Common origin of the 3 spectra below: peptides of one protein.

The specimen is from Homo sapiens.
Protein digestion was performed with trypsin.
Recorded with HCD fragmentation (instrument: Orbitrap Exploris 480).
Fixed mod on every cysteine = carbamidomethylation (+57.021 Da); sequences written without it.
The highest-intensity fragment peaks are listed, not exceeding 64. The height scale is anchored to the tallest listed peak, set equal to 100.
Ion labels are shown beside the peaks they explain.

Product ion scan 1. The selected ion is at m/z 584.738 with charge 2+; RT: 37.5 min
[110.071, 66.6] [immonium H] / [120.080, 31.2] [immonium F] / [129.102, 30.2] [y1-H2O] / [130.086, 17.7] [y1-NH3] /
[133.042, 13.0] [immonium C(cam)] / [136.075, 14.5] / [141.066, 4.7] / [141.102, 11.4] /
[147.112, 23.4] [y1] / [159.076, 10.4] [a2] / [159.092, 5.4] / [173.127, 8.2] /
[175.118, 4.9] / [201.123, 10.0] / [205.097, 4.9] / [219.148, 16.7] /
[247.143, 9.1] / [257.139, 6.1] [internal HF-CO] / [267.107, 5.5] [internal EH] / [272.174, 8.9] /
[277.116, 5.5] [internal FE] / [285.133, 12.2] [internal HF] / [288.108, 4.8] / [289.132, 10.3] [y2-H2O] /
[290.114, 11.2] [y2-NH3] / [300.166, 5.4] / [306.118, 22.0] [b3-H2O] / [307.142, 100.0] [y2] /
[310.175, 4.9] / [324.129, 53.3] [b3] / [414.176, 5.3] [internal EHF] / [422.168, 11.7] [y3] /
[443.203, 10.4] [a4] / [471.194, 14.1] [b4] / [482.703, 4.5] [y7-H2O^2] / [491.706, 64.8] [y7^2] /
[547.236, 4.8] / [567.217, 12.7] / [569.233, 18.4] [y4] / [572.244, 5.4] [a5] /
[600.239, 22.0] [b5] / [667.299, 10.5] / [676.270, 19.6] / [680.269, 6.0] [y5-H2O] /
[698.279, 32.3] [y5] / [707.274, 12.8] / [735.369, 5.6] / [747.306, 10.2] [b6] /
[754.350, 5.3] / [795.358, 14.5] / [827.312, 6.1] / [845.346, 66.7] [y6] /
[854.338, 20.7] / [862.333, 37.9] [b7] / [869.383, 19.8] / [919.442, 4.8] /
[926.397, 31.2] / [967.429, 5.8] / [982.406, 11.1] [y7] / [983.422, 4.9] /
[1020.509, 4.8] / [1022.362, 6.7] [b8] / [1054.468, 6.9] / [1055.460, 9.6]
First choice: GEHFEFDCK (0.99)

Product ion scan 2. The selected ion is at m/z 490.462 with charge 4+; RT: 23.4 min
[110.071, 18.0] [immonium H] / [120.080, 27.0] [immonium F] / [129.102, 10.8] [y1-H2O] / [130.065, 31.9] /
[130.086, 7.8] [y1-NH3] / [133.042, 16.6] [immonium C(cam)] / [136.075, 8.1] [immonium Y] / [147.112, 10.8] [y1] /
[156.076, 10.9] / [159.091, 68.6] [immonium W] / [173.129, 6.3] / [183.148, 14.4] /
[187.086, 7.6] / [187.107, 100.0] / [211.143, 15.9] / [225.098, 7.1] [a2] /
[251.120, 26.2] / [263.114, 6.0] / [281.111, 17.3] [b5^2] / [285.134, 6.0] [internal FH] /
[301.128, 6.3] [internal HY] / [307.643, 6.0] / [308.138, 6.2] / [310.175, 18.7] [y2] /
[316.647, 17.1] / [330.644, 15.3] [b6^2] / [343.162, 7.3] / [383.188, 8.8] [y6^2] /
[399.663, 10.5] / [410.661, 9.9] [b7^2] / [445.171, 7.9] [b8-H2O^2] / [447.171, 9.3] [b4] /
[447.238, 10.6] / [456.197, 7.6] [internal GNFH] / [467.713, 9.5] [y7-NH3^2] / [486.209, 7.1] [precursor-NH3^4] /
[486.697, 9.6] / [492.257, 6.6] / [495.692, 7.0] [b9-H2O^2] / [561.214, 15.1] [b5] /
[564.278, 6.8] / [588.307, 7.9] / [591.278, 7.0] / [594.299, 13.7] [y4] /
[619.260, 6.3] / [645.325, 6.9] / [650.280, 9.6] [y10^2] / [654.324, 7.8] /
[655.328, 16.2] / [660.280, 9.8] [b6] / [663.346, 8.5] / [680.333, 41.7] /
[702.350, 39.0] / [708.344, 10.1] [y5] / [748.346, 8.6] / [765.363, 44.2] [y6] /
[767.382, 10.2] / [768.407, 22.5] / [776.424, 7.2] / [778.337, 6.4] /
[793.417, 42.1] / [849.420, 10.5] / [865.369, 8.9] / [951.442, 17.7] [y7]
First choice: N[+0.9840]HGHNVCSTWGNFHYK (0.90); NHGHN[+0.9840]VCSTWGNFHYK (0.05)
Same sequence; the site is what is uncertain.

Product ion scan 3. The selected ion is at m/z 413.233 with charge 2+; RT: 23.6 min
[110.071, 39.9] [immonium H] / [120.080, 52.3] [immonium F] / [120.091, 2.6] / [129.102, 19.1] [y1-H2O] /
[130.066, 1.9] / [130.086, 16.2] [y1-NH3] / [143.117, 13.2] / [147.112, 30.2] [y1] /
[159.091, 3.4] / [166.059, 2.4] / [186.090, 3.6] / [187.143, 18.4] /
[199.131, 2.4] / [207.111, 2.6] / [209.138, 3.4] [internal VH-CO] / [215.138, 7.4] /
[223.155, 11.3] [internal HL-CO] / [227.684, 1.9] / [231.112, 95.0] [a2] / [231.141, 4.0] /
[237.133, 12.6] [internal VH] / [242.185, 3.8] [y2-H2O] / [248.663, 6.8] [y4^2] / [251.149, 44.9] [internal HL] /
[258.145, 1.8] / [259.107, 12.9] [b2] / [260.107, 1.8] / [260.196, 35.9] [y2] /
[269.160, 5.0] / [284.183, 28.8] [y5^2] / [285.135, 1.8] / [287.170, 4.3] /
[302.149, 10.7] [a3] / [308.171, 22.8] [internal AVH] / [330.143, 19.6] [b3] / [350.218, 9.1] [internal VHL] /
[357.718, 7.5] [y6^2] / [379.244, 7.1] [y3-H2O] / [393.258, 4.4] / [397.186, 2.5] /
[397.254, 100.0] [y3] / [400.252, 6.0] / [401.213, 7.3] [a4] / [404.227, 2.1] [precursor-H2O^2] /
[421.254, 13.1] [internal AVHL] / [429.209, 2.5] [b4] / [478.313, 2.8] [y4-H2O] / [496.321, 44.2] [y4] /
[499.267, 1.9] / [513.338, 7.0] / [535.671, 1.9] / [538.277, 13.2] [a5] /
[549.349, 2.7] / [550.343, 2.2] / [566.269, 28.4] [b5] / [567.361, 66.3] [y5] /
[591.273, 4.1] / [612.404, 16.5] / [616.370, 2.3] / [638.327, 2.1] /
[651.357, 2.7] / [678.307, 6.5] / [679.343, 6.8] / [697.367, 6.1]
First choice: [-18.0106]-EFAVHLK (0.90)

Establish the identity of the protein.
Mucin-2 (MUC2, Q02817).